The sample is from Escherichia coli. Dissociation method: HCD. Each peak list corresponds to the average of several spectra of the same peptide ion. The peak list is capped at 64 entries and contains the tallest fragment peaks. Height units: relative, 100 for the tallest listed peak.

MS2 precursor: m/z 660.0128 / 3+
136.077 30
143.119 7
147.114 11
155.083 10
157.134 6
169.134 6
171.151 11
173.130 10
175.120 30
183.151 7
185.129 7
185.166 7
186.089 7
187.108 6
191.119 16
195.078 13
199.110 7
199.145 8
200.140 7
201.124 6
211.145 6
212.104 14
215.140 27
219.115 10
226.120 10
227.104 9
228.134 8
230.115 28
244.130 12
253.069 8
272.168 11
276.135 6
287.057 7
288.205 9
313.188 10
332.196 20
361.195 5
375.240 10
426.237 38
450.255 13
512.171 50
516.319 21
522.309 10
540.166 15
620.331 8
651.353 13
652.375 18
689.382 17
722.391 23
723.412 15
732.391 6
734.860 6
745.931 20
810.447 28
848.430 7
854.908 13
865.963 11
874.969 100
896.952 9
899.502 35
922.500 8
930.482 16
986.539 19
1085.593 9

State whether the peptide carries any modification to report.
The answer is no.

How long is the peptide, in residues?
It contains 17 residues.

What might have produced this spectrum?
TQEELGRIETVAEYLAR 99%

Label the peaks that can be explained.
y1 175.120, y4 522.309, y5 651.353, y6 722.391, y8 922.500, y12 2+ 689.382, y13 2+ 745.931, y14 2+ 810.447, y15 2+ 874.969, b2 230.115, y15-H2O 2+ 865.963, y16-NH3 2+ 930.482, b2-H2O 212.104, imm. Y 136.077

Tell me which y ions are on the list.
y1, y4, y5, y6, y8, y12, y13, y14 and y15.